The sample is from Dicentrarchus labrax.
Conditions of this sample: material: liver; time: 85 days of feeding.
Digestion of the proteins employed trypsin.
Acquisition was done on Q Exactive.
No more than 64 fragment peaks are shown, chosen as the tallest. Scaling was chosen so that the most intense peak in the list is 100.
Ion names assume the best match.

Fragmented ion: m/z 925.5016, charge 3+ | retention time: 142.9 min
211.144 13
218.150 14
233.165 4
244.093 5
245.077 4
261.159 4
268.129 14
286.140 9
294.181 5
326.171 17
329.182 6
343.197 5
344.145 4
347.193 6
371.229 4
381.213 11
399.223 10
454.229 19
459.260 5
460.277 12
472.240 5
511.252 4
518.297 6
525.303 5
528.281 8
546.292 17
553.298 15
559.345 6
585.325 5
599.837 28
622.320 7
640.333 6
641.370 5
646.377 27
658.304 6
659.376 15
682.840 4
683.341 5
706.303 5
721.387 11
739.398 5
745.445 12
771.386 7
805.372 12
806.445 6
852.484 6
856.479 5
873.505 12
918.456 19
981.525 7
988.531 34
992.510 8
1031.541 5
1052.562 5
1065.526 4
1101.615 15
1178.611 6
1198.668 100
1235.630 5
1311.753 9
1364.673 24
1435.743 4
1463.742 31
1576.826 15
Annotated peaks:
y2	218.150
y3	347.193
y4	460.277
y5	559.345
y6	646.377
y7	745.445
y8	873.505
y9	988.531
y10	1101.615
y11	1198.668
y11²⁺	599.837
y12	1311.753
b3	286.140
b4	399.223
b5	546.292
b6	659.376
b7	806.445
b9	992.510
b11	1235.630
b12	1364.673
b12²⁺	682.840
b13	1463.742
b14	1576.826
y3-H2O	329.182
y8-NH3	856.479
b3-H2O	268.129
b4-H2O	381.213
b5-H2O	528.281
b6-H2O	641.370
a4	371.229
a5	518.297
a13	1435.743
int(IP)	211.144
int(LF-CO)	233.165
int(DQ)	244.093
int(DE)	245.077
int(LF)	261.159
int(PLD)	326.171
int(DEV)	344.145
int(PLDQ)	454.229
int(PTLF)	459.260
int(KDEV)	472.240
int(PLDQV)	553.298
int(PLDQVS)	640.333
b12²⁺ M+1	683.341
Putative peptide: SPTLFIFGEKDEVIPLDQVSVLEAK
ID confidence: 99%
Modified residues: none | Formula: C128H204N28O40 | Monoisotopic mass: 2773.4790 Da | Precursor mass error: +1.4 ppm | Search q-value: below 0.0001 | Neutral mass: 2773.483 Da | Order taken from the database: S1-T3, G8-E9, K10-D11, A24-K25